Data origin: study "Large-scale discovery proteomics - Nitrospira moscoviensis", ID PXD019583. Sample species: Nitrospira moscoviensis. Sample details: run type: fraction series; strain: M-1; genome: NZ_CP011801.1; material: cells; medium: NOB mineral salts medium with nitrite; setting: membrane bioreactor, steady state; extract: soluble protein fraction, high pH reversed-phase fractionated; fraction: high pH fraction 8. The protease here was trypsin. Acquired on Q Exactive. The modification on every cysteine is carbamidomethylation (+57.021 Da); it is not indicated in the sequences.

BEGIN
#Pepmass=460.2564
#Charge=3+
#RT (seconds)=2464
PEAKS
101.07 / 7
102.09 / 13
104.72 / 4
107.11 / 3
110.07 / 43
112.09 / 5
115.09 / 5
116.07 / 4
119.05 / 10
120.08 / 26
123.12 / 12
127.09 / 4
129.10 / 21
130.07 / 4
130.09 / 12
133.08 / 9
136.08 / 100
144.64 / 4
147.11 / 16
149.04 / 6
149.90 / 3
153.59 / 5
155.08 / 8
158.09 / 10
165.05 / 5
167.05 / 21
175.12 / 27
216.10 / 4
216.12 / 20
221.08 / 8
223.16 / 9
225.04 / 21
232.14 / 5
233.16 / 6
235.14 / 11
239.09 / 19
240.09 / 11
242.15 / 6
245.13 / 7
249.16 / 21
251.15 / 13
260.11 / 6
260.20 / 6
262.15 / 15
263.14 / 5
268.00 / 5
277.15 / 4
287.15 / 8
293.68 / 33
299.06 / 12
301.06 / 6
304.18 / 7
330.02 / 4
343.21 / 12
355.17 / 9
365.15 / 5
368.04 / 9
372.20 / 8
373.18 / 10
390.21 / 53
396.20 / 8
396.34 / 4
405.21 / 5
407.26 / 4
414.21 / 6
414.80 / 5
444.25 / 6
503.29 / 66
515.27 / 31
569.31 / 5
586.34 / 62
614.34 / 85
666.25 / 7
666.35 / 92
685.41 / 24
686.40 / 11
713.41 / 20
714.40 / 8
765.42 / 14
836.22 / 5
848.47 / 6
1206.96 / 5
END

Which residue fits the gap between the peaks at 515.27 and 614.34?
Delta = 99.07; match: valine (V) (residue mass 99.07).

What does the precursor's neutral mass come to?
1377.747 Da = 3 × (m/z − 1.00728).

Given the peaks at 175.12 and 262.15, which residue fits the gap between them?
The distance between the peaks is 87.03, which fits the residue mass of serine (S), 87.03.

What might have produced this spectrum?
FRGPGVVYIQSR
Estimated confidence: very high, 99%

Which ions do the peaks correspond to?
{"y_1": 175.12, "y_2": 262.15, "y_3": 390.21, "y_4": 503.29, "y_5": 666.35, "y_6": 765.42, "b_2": 304.18, "b_5": 515.27, "b_6": 614.34, "b_7": 713.41, "y_1-NH3": 158.09, "y_2-NH3": 245.13, "y_3-H2O": 372.20, "y_3-NH3": 373.18, "b_2-NH3": 287.15, "a_6": 586.34, "a_7": 685.41, "int. GP-CO": 127.09, "int. GP": 155.08, "int. VY-CO": 235.14, "int. IQ": 242.15, "int. YI-CO": 249.16, "int. VY": 263.14, "int. YI": 277.15, "int. YIQ": 405.21, "Imm-Q": 101.07, "Imm-R-NH3": 112.09, "Imm-F": 120.08, "Imm-Y": 136.08}

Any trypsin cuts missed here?
1 found, after R2.